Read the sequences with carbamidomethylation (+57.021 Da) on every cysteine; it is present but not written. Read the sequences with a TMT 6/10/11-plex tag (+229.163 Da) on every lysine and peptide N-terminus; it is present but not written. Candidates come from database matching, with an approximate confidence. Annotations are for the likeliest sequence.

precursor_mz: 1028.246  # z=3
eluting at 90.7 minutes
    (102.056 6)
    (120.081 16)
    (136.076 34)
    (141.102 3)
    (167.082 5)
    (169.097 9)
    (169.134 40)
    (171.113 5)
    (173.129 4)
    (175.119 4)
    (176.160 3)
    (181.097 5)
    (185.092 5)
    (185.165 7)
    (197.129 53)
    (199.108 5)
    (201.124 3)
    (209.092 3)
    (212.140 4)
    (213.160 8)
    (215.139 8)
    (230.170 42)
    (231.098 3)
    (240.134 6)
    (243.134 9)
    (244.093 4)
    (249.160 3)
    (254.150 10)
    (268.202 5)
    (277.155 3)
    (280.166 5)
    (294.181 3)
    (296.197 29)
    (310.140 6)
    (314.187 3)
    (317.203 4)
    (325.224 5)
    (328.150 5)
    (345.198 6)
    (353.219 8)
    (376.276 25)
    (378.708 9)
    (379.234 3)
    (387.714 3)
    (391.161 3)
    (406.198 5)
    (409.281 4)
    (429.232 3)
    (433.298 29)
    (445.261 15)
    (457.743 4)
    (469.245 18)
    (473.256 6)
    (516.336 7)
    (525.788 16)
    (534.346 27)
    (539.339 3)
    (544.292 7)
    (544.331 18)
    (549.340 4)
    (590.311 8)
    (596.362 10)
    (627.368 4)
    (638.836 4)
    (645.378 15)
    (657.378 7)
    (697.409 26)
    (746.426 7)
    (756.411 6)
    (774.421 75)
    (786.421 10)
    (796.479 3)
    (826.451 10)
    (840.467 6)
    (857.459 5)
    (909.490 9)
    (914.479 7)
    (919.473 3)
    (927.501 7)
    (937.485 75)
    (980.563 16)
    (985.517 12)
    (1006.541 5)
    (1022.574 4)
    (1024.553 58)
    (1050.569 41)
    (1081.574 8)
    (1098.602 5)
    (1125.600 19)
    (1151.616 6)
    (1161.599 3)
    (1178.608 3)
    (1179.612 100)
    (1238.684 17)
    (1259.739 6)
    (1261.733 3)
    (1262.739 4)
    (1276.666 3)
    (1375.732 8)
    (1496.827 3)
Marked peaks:
| m/z | ion |
|---|---|
| 376.276 | y1 +K |
| 433.298 | y2 +G |
| 534.346 | y3 +T |
| 697.409 | y4 +Y |
| 826.451 | y5 +E |
| 927.501 | y6 +T |
| 1024.553 | y7 +P |
| 1125.600 | y8 +T |
| 1238.684 | y9 +I |
| 317.203 | b1 +S |
| 445.261 | b2 +Q |
| 544.331 | b3 +V |
| 645.378 | b4 +T |
| 774.421 | b5 +E |
| 937.485 | b6 +Y |
| 1050.569 | b7 +L |
| 1179.612 | b8 +E |
| 1276.666 | b9 +P |
| 1375.732 | b10 +V |
| 909.490 | y6-H2O |
| 1006.541 | y7-H2O |
| 627.368 | b4-H2O |
| 756.411 | b5-H2O |
| 919.473 | b6-H2O |
| 1161.599 | b8-H2O |
| 516.336 | a3 |
| 746.426 | a5 |
| 1022.574 | a7 |
| 1151.616 | a8 |
| 169.134 | int PV-CO |
| 171.113 | int LG |
| 173.129 | int VT-CO |
| 181.097 | int TP-H2O |
| 185.165 | int VL-CO |
| 197.129 | int PV |
| 199.108 | int TP |
| 201.124 | int VT |
| 213.160 | int VL |
| 215.139 | int IT |
| 231.098 | int TE |
| 243.134 | int LE |
| 249.160 | int YL-CO |
| 277.155 | int YL |
| 296.197 | int PVV |
| 310.140 | int PTE-H2O |
| 328.150 | int PTE |
| 406.198 | int EYL |
| 409.281 | int PVVL |
| 102.056 | immonium E |
| 136.076 | immonium Y |
| 230.170 | tag ion |
Rank 1: SQVTEYLEPVVLGTVITPTEYTGK
Certainty: confident, 99%
Mods: only the fixed ones
Formula: C135[13C]8H230N28[15N]2O44
Calculated monoisotopic mass: 3081.6891 Da
Bonds covered: 19 of 23
Source protein: Translation factor Guf1, mitochondrial (Guf1, Q8C3X4)
Residues: 446-469

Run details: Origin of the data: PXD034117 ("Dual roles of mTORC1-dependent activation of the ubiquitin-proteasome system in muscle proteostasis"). Species sampled: Mus musculus. Sample details: material: skeletal muscle. The enzyme used for digestion was trypsin. The mass spectrometer used for acquisition was Q Exactive HF.